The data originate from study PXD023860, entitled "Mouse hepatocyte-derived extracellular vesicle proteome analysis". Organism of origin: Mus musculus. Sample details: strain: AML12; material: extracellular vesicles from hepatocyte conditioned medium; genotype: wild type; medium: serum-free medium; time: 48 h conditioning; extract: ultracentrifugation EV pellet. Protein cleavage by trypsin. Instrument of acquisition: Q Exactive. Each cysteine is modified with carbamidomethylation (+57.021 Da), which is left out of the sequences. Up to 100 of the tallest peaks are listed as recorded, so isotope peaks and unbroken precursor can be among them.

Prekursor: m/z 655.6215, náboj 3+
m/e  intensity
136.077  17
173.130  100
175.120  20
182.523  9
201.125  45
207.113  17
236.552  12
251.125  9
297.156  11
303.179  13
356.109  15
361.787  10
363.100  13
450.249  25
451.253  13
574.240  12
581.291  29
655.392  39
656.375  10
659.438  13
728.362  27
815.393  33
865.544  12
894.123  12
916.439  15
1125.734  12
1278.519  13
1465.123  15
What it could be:
* SLEEDICSDTSFMFQR, 0.99
Formula: C82H125N21O31S2
Intensity explained: 61%
Backbone bonds with an ion: 9 of 15
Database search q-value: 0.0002
Species: Mus musculus
Residues the ladder does not order: S1-L2, E3-D5, I6-D9
Marked peaks: 173.13 a2 | 175.12 y1 | 201.13 b2 | 303.18 y2 | 363.10 internal CSD | 450.25 y3 | 451.25 y3 M+1 | 574.24 b5 | 581.29 y4 | 728.36 y5 | 815.39 y6 | 916.44 y7